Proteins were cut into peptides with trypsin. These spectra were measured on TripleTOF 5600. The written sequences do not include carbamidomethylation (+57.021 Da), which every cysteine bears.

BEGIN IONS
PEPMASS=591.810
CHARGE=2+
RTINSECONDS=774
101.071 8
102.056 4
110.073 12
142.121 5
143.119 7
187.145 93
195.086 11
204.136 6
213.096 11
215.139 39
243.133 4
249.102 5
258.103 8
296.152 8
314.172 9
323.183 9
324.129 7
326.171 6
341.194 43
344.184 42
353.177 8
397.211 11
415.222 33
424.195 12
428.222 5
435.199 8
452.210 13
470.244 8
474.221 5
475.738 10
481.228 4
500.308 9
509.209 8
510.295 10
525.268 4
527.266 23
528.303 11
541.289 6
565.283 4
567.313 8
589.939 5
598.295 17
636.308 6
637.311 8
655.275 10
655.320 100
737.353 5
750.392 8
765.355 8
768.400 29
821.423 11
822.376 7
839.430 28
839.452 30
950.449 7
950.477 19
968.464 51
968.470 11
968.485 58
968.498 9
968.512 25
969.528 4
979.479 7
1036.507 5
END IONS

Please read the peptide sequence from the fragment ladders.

From precursor m/z 591.810 and charge 2+, the neutral mass comes to 1181.605 Da.

y series | from C-terminus | start H2O + H+ (19.018):
y2 204.136: +185.118 = a gap that fits G + K (order open)
y3 341.194: +137.058 = H
y4 470.244: +129.050 = E
y5 527.266: +57.022 = G
y6 598.295: +71.029 = A
y7 655.320: +57.025 = G
y8 768.400: +113.080 = L/I
y9 839.430: +71.030 = A
y10 968.485: +129.055 = E
Going from the last y ion to the whole peptide (MH+): 214.13 = a gap that fits L/I + T (order open)

The b ladder begins at 1.007 (a proton) and is read from the N-terminus:
b2 215.139: +214.132 = a gap that fits L/I + T (order open)
b3 344.184: +129.045 = E
b4 415.222: +71.038 = A
b5 528.303: +113.081 = L/I
b ion 979.479: +451.176 = an unassigned stretch
b ion 1036.507: +57.028 = G
MH+ less water exceeds the last b ion by 128.10, corresponding to K

Reading, N- to C-terminus: [214.132]EALGAGEHGK (unresolved stretches are given as masses). Any L could be I.

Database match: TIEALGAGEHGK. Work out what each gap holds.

214.132: TI, 214.132 by calculation
Peptide mass: 1181.604 Da (calculated).

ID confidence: high
Interpreted peaks: 655.32 (y7); 187.15 (a2); 968.49 (y10); 341.19 (y3); 344.18 (b3); 215.14 (b2); 415.22 (b4); 768.40 (y8); 839.43 (y9); 527.27 (y5); 950.48 (y10-H2O); 598.30 (y6); 110.07 (imm H); 528.30 (b5); 397.21 (b4-H2O); 821.42 (y9-H2O); 475.74 (y10-H2O++); 510.30 (b5-H2O); 314.17 (int. IEA); 500.31 (a5); 323.18 (y3-H2O); 470.24 (y4); 567.31 (b6-H2O); 637.31 (y7-H2O); 750.39 (y8-H2O); 324.13 (int. GEH); 979.48 (b10); 204.14 (y2); 326.17 (b3-H2O); 541.29 (y11++); 1036.51 (b11); 102.06 (imm E); 243.13 (int. IE)